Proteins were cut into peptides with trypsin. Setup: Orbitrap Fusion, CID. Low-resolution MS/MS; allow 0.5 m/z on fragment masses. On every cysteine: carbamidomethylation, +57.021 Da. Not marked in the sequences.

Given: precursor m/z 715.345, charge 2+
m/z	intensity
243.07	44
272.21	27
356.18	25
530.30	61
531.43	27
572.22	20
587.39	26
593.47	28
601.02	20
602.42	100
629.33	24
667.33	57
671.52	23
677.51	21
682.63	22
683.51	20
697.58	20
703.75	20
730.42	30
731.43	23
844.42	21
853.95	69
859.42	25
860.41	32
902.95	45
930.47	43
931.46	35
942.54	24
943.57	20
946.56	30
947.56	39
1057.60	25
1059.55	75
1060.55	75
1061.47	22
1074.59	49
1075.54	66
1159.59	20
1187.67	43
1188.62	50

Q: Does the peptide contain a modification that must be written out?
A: Modifications to report: none.

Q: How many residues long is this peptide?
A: The peptide is 13 residues long.

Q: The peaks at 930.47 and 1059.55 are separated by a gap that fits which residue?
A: The spacing of 129.08 matches glutamate (E), whose residue mass is 129.04.

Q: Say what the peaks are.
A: y4 (530.30), y5 (629.33), y6 (730.42), y7 (859.42), y8 (930.47), y9 (1059.55), b3 (272.21), y4 13C (531.43)

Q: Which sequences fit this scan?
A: EAAVEAETVPEER [99%]

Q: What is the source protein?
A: Ankyrin repeat domain-containing protein 11 (ANKRD11, Q6UB99), residues 2218 to 2230.

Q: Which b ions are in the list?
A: b3.